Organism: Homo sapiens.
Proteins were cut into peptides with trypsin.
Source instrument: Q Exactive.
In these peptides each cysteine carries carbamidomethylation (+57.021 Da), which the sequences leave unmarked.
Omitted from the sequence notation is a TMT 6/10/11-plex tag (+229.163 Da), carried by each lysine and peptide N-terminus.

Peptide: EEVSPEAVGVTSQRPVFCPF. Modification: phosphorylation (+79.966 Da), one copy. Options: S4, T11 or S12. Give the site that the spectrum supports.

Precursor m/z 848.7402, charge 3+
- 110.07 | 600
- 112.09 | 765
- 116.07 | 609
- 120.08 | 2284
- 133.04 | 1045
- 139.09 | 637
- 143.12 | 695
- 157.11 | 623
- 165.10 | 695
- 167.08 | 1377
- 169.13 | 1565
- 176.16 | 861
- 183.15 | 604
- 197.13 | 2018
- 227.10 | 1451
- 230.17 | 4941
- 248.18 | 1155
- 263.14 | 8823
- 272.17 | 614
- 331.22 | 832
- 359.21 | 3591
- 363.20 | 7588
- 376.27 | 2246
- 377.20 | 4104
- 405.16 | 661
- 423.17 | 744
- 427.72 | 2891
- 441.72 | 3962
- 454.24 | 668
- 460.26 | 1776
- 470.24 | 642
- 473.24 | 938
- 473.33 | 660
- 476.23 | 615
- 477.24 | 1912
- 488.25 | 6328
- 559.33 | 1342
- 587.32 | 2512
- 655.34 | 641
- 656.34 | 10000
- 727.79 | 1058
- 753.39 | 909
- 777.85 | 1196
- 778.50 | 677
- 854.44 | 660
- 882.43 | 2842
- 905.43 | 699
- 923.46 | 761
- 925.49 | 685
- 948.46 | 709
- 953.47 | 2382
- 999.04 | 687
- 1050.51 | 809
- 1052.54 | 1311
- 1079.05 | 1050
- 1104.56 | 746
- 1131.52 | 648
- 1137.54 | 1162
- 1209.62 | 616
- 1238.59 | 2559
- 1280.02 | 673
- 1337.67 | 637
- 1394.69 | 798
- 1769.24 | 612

The modification sits at S4, so the peptide is EEVS[Phospho]PEAVGVTSQRPVFCPF. The fragment evidence, y10 at 1238.59, y11 at 1337.67 and y12 at 1394.69, agrees with S4 but not with T11. Compatible with y9 at 1137.54, y10 at 1238.59 and y12 at 1394.69: S4. Not compatible: S12.

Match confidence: 0.99
Peaks accounted for: {"112.09": "imm R-NH3", "120.08": "imm F", "133.04": "imm C(cam)", "169.13": "int. PV-CO", "197.13": "int. PV", "227.10": "int. PE", "230.17": "cleaved tag", "263.14": "y2", "331.22": "a1", "359.21": "b1", "405.16": "y3-H2O", "423.17": "y3", "460.26": "a2", "470.24": "b2-H2O", "473.24": "int. TSQR", "488.25": "b2", "559.33": "a3", "587.32": "b3", "656.34": "b4-H3PO4", "753.39": "b5-H3PO4", "882.43": "b6-H3PO4", "905.43": "y7-NH3", "953.47": "b7-H3PO4", "1050.51": "y8", "1052.54": "b8-H3PO4", "1137.54": "y9", "1238.59": "y10", "1337.67": "y11", "1394.69": "y12"}